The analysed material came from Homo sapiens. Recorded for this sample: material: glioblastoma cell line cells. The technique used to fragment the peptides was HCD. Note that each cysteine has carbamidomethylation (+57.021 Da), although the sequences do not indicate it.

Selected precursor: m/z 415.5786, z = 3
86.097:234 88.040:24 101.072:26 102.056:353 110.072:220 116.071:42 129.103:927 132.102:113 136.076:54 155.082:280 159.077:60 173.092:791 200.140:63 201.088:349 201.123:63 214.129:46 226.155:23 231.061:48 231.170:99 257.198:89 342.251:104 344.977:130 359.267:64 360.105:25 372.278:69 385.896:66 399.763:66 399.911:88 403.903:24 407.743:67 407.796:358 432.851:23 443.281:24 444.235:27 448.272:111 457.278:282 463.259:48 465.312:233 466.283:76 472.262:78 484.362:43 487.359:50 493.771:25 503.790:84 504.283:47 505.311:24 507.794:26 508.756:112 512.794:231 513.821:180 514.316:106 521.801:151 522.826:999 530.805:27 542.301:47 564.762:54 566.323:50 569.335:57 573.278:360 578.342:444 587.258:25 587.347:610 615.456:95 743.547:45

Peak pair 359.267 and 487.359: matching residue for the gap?
Peak-to-peak difference 128.092; matches lysine (K), residue mass 128.095.

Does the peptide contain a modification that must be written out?
None.

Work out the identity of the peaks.
132.102,y1
231.170,y2
359.267,y3
487.359,y4
615.456,y5
743.547,y6
372.278,y6²⁺
407.796,y7²⁺
465.312,y8²⁺
522.826,y9²⁺
587.347,y10²⁺
201.088,b2
513.821,y9-H2O²⁺
514.316,y9-NH3²⁺
578.342,y10-H2O²⁺
173.092,a2
200.140,int AK
231.061,int DD
257.198,int KK
360.105,int EDD
484.362,int KKKV
86.097,imm L/I
88.040,imm D
102.056,imm E

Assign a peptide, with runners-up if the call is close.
{"AEDDAKKKKVL": "99%"}

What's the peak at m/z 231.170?
m/z 231.170, ion y2, the last 2 residues (VL), charge 1+.

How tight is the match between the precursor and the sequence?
+0.3 ppm, based on a calculated m/z of 415.5785.

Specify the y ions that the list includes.
y1, y2, y3, y4, y5, y6, y7, y8, y9 and y10.